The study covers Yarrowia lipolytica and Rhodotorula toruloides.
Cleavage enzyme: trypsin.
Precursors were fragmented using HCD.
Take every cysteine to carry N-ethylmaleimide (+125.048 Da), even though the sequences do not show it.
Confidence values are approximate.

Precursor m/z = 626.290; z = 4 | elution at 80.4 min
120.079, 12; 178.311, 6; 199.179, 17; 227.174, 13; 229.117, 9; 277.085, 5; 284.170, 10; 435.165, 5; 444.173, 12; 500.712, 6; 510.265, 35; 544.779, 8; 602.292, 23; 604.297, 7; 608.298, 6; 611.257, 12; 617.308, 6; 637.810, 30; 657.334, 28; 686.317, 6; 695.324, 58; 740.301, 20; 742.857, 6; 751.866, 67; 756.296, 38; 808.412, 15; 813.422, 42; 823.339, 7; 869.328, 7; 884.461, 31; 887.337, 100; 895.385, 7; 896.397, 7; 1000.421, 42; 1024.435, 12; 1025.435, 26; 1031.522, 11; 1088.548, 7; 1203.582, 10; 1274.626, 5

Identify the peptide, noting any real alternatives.
1. HMNLDEM[Oxidation]ILDADGFAGVFPEHK (very likely, 90%)
2. HM[Oxidation]NLDEMILDADGFAGVFPEHK (long shot, 10%)
The peaks do not settle the modification site.

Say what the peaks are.
887.34 -> b_7+ | 751.87 -> y_14++ | 695.32 -> y_13++ | 1000.42 -> b_8+ | 813.42 -> y_7+ | 510.27 -> y_4+ | 884.46 -> y_8+ | 637.81 -> y_12++ | 657.33 -> y_5+ | 602.29 -> y_11++ | 740.30 -> b_6+ | 199.18 -> int IL-CO | 808.41 -> y_15++ | 227.17 -> int IL | 611.26 -> b_5+ | 444.17 -> b_7++ | 120.08 -> Imm-F | 1031.52 -> y_9+ | 284.17 -> y_2+ | 1203.58 -> y_11+ | 229.12 -> int LD | 544.78 -> y_10++ | 1088.55 -> y_10+ | 869.33 -> b_7-H2O+ | 823.34 -> b_7-CH4SO+ | 686.32 -> y_13-H2O++ | 500.71 -> b_8++ | 742.86 -> y_14-H2O++ | 435.17 -> b_7-H2O++ | 277.09 -> int EM[Oxidation]

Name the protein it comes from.
Plasma membrane ATPase (Rt10032_c17g5871, A0A511KQR0, Rhodotorula toruloides), residues 628 to 649; number of other genes with the same peptide: 2.

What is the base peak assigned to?
What appears at m/z 887.337 is b_7+, namely the first 7 residues (HMNLDEM), charge 1+.